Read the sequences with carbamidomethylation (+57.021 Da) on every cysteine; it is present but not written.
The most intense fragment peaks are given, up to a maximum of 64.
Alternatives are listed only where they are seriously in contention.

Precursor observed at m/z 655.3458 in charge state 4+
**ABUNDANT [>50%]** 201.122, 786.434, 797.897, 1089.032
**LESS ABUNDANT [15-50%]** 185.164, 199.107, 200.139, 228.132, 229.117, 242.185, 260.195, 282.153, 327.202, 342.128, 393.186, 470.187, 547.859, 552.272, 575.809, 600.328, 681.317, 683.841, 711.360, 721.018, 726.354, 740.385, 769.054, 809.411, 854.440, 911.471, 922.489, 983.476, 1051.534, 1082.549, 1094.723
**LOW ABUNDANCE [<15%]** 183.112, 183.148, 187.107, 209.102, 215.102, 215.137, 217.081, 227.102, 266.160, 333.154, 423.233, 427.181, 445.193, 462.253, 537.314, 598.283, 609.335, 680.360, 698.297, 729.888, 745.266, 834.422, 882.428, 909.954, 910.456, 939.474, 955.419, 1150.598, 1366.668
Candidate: TVIKPEDQLDLSEVELKEEFTR (prob. 0.99)
Modifications: none
Chemical formula: C115H188N28O41
Explained intensity: 55%
Backbone bonds with an ion: 14 of 21
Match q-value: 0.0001
From protein: Uncharacterized protein (TRIADDRAFT_22484, B3RRL1)
Location: 21-42
Matched peaks:
m/z 423.233: y3
m/z 552.272: y4
m/z 681.317: y5
m/z 809.411: y6
m/z 922.489: y7
m/z 1051.534: y8
m/z 1150.598: y9
m/z 575.809: y9^2
m/z 1366.668: y11
m/z 683.841: y11^2
m/z 740.385: y12^2
m/z 797.897: y13^2
m/z 854.440: y14^2
m/z 1089.032: y18^2
m/z 726.354: y18^3
m/z 769.054: y19^3
m/z 201.122: b2
m/z 911.471: b8
m/z 909.954: y15-NH3^2
m/z 183.112: b2-H2O
m/z 199.107: internal PE-CO
m/z 217.081: internal SE
m/z 227.102: internal PE
m/z 229.117: internal LD
m/z 242.185: internal IK
m/z 342.128: internal PED
m/z 445.193: internal DLSE
m/z 470.187: internal PEDQ
m/z 698.297: internal PEDQLD
m/z 910.456: y15-NH3^2 isotope

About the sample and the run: The sample was taken from Trichoplax sp. H2. Recorded for this sample: material: whole animals. Protease: trypsin. Mass spectrometer: Q Exactive. Fragmentation method: HCD.